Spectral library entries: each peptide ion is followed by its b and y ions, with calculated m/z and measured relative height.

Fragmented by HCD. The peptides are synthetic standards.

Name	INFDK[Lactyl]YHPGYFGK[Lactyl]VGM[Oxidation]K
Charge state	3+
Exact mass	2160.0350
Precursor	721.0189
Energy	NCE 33
         m/z          int   assignment
     147.113           23           y1
     228.134           75           b2
     294.148           15           y2
     351.170           36           y3
     375.203            6           b3
     450.238           20           y4
     586.294           18        y10²⁺
     650.354            6           y5
     654.306            7        b10²⁺
     654.824           10        y11²⁺
     707.376           19           y6
     736.356           15        y12²⁺
     836.414           15        y13²⁺
     853.409            3           b6
     854.444           18           y7
     893.927           26        y14²⁺
     967.461           36        y15²⁺
    1017.507            8           y8
    1024.483           28        y16²⁺
    1074.529           19           y9
    1171.582          100          y10
    1308.641           14          y11
    1471.704            6          y12

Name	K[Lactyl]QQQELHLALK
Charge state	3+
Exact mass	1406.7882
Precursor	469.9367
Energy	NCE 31
         m/z          int   assignment
     147.113          100           y1
     166.121            1         y3²⁺
     229.124           24         b3²⁺
     260.197           31           y2
     291.192           49         y5²⁺
     293.153            1         b4²⁺
     329.182           44           b2
     331.234           23           y3
     347.734           25         y6²⁺
     357.674            6         b5²⁺
     412.255            1         y7²⁺
     414.217            3         b6²⁺
     444.318           39           y4
     457.241           14           b3
     476.285            2         y8²⁺
     482.746           42         b7²⁺
     539.288           16         b8²⁺
     540.314           13         y9²⁺
     574.807           19         b9²⁺
     585.299           12           b4
     604.343            6        y10²⁺
     631.349            8        b10²⁺
     694.461           10           y6
     714.342           12           b5
     823.504           12           y7
     827.426            9           b6
    1148.606            4           b9

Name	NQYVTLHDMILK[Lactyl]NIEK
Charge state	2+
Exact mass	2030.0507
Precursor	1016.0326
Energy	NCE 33
         m/z          int   assignment
     147.113           20           y1
     243.109          100           b2
     276.155           16           y2
     389.239           11           y3
     406.172           81           b3
     503.282           22           y4
     505.241           13           b4
     606.288           12           b5
     656.850           16        y10²⁺
     703.398           25           y5
     816.483           21           y6
     856.431           10           b7
     894.982           10        y14²⁺
     929.567           10           y7
     971.458           15           b8
    1060.607           18           y8
    1102.499           20           b9
    1175.634           31           y9
    1215.583           30          b10
    1312.693           58          y10
    1328.667           34          b11
    1425.777           16          y11
    1526.825           28          y12
    1528.783           11          b12
    1625.893           14          y13
    1642.826            9          b13
    1788.956            7          y14

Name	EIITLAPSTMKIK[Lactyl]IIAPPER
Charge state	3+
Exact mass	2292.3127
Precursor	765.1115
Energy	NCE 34
         m/z          int   assignment
     175.119           17           y1
     243.134           12           b2
     249.637            3         y4²⁺
     401.214            5           y3
     498.267          100           y4
     569.304           46           y5
     682.388           48           y6
     684.408            2        y11²⁺
     795.472           34           y7
     826.974           14        y14²⁺
     862.492            3        y15²⁺
     995.586           41        b18²⁺
     995.588           41           y8
    1108.672           23           y9
    1236.767            5          y10
    1555.888            1          y13

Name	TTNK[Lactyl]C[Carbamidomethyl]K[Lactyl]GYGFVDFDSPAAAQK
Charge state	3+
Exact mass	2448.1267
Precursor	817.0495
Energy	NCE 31
         m/z          int   assignment
     147.113           68           y1
     203.103            5           b2
     275.171           13           y2
     293.171            8         y6²⁺
     336.687            5         y7²⁺
     346.208           53           y3
     417.246           16           y4
     517.262           18           b4
     574.783           10        y11²⁺
     585.336           57           y6
     672.367           63           y7
     676.828            6        y13²⁺
     758.359           17        y14²⁺
     786.870            6        y15²⁺
     787.394           71           y8
     934.463           61           y9
    1016.951            2        b17²⁺
    1049.490          100          y10
    1067.001            2        y18²⁺
    1087.989           11        b19²⁺
    1124.023            2        y19²⁺
    1148.558            8          y11
    1152.018           74        b20²⁺
    1301.583           12          b10
    1352.648            4          y13
    1400.651            3          b11